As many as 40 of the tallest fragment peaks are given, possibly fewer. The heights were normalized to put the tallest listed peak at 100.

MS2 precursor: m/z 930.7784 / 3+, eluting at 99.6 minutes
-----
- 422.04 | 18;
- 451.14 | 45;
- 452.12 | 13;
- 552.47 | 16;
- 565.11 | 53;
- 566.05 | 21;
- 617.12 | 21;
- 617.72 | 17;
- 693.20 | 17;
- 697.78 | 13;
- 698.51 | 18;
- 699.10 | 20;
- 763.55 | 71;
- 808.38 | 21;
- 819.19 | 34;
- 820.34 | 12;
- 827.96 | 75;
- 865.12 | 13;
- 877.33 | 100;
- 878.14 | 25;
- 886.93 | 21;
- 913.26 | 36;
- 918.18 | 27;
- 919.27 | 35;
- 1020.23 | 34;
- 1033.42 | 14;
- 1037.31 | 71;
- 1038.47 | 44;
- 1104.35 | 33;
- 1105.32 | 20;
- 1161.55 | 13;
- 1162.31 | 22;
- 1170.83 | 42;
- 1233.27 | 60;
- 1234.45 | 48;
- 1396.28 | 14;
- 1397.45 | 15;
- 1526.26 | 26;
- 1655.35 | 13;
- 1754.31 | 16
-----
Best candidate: [TMTpro]-ADDNVVDAEYEEVNDDQNK[TMTpro]
Certainty: 99%
Next best: n/a
Mods: a TMTpro tag on the N-terminus and a TMTpro tag on K19; Precursor error: +0.3 ppm; Explained intensity: 72%; Cleavages seen: 13 of 18; Precursor neutral mass: 2789.313 Da
What each peak is:
877.33 b(13)(2+)
827.96 b(12)(2+)
763.55 b(11)(2+)
1037.31 y(6)
1233.27 b(9)
565.11 y(2)
1234.45 b(9) 13C
451.14 y(1)
1038.47 y(6) 13C
1170.83 b(18)(2+)
819.19 b(5)
1104.35 b(8)
918.18 b(6)
617.12 b(9)(2+)
566.05 y(2) 13C
808.38 y(4)
699.10 b(10)(2+)
1105.32 b(8) 13C
693.20 y(3)
1033.42 b(7)
697.78 y(9)(2+)
452.12 y(1) 13C
1161.55 b(18)-H2O(2+)
820.34 b(5) 13C

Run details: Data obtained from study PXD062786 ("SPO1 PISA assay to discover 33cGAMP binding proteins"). This one is from Bacillus phage SPO1. Experimental condition: material: phage-infected cell lysate; extract: soluble protein after heat treatment (PISA); multiplexed conditions: buffer control, 3′3′-cGAMP 200 µM, 3′3′-cGG 200 µM; heat gradient 48–58 °C. Digestion: trypsin. Mass spectrometer Orbitrap Eclipse, fragmentation CID. Fragments were measured at unit resolution, so match them within 0.5 m/z.